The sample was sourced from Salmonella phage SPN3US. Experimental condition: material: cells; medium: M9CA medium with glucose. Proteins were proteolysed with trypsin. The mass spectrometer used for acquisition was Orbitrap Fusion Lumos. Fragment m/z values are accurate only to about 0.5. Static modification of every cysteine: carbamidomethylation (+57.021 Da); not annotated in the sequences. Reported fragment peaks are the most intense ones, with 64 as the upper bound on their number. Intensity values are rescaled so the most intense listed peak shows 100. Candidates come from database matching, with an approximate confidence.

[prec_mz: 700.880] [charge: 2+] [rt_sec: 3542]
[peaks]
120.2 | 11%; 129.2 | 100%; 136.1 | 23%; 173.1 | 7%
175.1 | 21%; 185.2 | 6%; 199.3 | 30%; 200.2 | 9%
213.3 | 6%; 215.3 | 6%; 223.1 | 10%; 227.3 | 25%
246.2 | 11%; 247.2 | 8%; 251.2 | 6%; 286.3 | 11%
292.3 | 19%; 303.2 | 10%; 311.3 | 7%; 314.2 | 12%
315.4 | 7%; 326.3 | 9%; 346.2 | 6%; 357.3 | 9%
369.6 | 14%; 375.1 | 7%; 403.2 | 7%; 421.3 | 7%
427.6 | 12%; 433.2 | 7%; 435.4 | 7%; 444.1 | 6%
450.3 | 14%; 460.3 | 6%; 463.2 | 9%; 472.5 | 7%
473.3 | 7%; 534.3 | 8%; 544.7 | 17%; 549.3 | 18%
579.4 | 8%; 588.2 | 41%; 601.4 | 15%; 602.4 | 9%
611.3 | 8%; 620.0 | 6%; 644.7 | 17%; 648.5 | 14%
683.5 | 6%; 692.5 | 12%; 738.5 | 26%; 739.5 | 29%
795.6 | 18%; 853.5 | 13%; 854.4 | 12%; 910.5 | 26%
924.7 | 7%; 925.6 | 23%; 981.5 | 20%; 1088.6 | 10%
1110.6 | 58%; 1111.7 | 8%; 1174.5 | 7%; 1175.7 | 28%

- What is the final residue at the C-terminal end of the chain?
  That is arginine (R).

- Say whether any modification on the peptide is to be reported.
  None to report.

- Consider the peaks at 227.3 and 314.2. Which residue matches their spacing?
  The match is serine (S): gap 86.9, residue mass 87.0.

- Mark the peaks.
  175.1  y1 +R
246.2  y2 +A
472.5  y4 +LL
601.4  y5 +E
738.5  y6 +H
853.5  y7 +D
1174.5  y10 +SYA
588.2  y10++
227.3  b2 +LL
314.2  b3 +S
460.3  b4-NH3
199.3  a2
286.3  a3
136.1  Y immonium

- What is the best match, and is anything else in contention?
  LLSYADHELLAR
Chance of being right: 0.99
Not ruled out: none

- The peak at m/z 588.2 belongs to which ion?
  m/z 588.2 is y10++: the last 10 residues (SYADHELLAR), charge 2+.

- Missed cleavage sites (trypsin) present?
  None.

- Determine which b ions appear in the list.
  b2 and b3.

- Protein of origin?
  Uncharacterized protein (SPN3US_0052, G5DEE5), residues 150 to 161.